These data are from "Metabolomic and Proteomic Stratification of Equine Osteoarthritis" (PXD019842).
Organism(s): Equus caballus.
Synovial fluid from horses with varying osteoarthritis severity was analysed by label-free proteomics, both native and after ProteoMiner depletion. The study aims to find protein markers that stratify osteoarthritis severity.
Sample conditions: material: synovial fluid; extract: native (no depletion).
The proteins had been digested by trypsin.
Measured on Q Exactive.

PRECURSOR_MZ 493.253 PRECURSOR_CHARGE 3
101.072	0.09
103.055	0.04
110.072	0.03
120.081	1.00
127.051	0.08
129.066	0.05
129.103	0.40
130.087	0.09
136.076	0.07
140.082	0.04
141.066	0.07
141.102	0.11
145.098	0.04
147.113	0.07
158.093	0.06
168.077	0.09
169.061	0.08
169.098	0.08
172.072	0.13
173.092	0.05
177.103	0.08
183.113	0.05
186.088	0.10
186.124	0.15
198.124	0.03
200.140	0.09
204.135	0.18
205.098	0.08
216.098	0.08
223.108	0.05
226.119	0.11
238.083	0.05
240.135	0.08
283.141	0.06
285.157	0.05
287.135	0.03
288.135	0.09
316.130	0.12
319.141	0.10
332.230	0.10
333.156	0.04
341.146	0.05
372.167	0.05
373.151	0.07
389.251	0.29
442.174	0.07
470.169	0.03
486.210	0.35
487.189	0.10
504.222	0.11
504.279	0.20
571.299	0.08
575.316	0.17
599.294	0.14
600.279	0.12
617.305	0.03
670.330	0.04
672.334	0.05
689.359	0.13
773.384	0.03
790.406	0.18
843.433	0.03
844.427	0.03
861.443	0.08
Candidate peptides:
1. QGFGNIATNADGK[+57.0215]K [medium]
Measured neutral mass: 1476.737 Da
Marked peaks: 101.07 is a1; 120.08 is imm F; 129.10 is y1-H2O; 130.09 is y1-NH3; 145.10 is AT-CO internal; 147.11 is y1; 158.09 is a2; 168.08 is b2-H2O; 169.06 is b2-NH3; 172.07 is GN internal; 173.09 is AT internal; 177.10 is GF-CO internal; 186.09 is b2; 205.10 is GF internal; 216.10 is TN internal; 285.16 is GNI internal; 287.14 is ATN internal; 316.13 is b3-NH3; 319.14 is FGN internal; 332.23 is y2; 333.16 is b3; 372.17 is b4-H2O; 373.15 is b4-NH3; 389.25 is y3; 486.21 is b5-H2O; 504.22 is b5; 504.28 is y4; 575.32 is y5; 599.29 is b6-H2O; 600.28 is b6-NH3; 617.31 is b6; 670.33 is b7-H2O; 672.33 is y6-NH3; 689.36 is y6; 773.38 is y7-NH3; 790.41 is y7; 843.43 is y8-H2O; 861.44 is y8